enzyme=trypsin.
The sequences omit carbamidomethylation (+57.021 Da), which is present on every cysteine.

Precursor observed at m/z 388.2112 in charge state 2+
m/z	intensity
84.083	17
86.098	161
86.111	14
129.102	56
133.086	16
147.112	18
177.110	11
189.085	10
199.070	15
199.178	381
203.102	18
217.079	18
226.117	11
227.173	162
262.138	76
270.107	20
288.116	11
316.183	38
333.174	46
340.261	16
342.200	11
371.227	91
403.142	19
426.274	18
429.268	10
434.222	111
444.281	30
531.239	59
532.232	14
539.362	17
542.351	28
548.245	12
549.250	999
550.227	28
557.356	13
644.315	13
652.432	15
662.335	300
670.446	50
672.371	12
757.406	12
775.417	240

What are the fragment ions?
86.10 is imm L/I; 129.10 is y1-18; 147.11 is y1; 189.09 is internal DT-28; 199.07 is internal DT-18; 199.18 is a2; 217.08 is internal DT; 227.17 is b2; 262.14 is y2; 270.11 is internal DTA-18; 288.12 is internal DTA; 333.17 is y3; 342.20 is b3; 403.14 is internal DTAD; 434.22 is y4; 531.24 is y5-18; 549.25 is y5; 644.32 is y6-18; 662.34 is y6; 775.42 is prec

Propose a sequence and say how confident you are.
LIDTADK
Certainty: 0.99

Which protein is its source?
DNA gyrase subunit A (gyrA, A0A7K1P1S5, Helicobacter pylori), residues 797 to 803.

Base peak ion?
The ion y5 accounts for m/z 549.250: the last 5 residues (DTADK), charge 1+.

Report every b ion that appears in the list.
b2 and b3.

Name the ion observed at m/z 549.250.
It is y5 at m/z 549.250: the last 5 residues (DTADK), charge 1+.